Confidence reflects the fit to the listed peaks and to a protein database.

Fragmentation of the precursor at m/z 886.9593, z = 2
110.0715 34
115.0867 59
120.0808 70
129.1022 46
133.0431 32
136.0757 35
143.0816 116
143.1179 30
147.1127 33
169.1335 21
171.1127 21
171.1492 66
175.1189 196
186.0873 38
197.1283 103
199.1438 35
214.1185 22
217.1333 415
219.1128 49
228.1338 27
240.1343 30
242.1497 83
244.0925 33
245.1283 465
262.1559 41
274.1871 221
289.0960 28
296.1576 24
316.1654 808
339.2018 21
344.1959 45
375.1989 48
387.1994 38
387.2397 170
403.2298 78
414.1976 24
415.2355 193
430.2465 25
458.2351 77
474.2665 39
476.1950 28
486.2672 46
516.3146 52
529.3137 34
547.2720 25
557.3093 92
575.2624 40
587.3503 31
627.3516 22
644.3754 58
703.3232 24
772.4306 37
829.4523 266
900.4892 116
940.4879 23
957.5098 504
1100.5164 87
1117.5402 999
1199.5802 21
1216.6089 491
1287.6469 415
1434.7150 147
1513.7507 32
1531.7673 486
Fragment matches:
- y(1)+, 175.1189
- y(2)+, 274.1871
- y(3)+, 403.2298
- y(4)+, 516.3146
- y(5)+, 644.3754
- y(6)+, 772.4306
- y(7)+, 829.4523
- y(8)+, 900.4892
- y(9)+, 957.5098
- y(10)+, 1117.5402
- y(11)+, 1216.6089
- y(12)+, 1287.6469
- y(13)+, 1434.7150
- y(14)+, 1531.7673
- b(2)+, 143.0816
- b(3)+, 242.1497
- b(4)+, 339.2018
- b(5)+, 486.2672
- b(6)+, 557.3093
- y(5)-NH3+, 627.3516
- y(9)-NH3+, 940.4879
- y(10)-NH3+, 1100.5164
- y(11)-NH3+, 1199.5802
- y(14)-H2O+, 1513.7507
- a(2)+, 115.0867
- a(6)+, 529.3137
- internal AV-CO, 143.1179
- internal VP-CO, 169.1335
- internal AV, 171.1127
- internal GQ, 186.0873
- internal VP, 197.1283
- internal PF-CO, 217.1333
- internal FA, 219.1128
- internal PF, 245.1283
- internal C(cam)GA, 289.0960
- internal PFA, 316.1654
- internal VPF, 344.1959
- internal AVPF, 415.2355
- internal PFAVC(cam), 575.2624
- imm. F, 120.0808
- imm. C(cam), 133.0431
Candidate: AAVPFAVC(cam)GAGQQLEVR
Conf.: very high, 99%
Modifications: carbamidomethylation on C8; Explained intensity: 88%; Bonds covered: 15 of 16; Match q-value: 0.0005; Order not fixed by the main ion series: none

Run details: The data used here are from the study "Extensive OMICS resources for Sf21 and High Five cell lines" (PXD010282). Species listed for the study: Spodoptera frugiperda and Trichoplusia ni. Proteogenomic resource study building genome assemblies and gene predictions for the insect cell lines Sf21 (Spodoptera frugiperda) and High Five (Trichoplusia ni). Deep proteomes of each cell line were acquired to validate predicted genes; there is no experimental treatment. The digesting enzyme was trypsin. Where isotope peaks gave a fragment's charge, it was converted to its singly charged m/z.